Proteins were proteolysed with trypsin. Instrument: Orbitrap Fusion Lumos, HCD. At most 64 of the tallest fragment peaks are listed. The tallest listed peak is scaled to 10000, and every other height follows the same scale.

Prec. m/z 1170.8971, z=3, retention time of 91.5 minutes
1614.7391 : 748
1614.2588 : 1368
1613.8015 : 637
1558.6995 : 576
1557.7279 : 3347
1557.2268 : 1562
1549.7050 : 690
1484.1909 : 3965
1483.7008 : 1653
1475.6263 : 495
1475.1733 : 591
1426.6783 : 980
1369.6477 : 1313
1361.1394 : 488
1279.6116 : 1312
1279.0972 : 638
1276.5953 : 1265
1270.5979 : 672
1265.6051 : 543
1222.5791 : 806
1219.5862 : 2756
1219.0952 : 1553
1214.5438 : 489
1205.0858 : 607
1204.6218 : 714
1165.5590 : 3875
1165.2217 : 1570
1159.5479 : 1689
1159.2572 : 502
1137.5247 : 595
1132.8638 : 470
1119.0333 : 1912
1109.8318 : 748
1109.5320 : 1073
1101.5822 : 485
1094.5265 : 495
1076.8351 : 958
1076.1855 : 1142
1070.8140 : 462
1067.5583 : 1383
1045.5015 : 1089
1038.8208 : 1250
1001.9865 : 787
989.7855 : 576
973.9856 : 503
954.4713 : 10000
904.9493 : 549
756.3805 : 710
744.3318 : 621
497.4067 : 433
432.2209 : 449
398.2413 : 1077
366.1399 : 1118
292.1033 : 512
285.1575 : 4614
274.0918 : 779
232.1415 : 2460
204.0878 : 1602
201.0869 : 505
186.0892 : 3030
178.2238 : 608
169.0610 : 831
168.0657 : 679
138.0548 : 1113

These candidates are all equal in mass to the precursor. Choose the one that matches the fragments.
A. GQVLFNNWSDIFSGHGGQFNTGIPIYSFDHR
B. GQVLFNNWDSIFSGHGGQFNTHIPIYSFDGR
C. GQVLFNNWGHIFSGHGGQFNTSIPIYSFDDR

B

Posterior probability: 99%
Annotated peaks:
y2+	232.1415
y6+	744.3318
y8+	954.4713
y9+	1067.5583
y10+	1204.6218
y16++	904.9493
y18++	1001.9865
y19++	1045.5015
y20++	1119.0333
y22++	1219.0952
y23++	1276.5953
y24++	1369.6477
y25++	1426.6783
y26++	1483.7008
y27++	1557.2268
y28+++	1076.1855
b2+	186.0892
b3+	285.1575
b4+	398.2413
b22++	1222.5791
b23++	1279.0972
y24-NH3++	1361.1394
y26-NH3++	1475.1733
b2-NH3+	169.0610
b7-NH3+	756.3805
b20-H2O++	1094.5265
b23-NH3++	1270.5979
prec-NH3+++	1165.2217
prec-NH3+++ isotope	1165.5590
y22++ isotope	1219.5862
y26++ isotope	1484.1909
y27++ isotope	1557.7279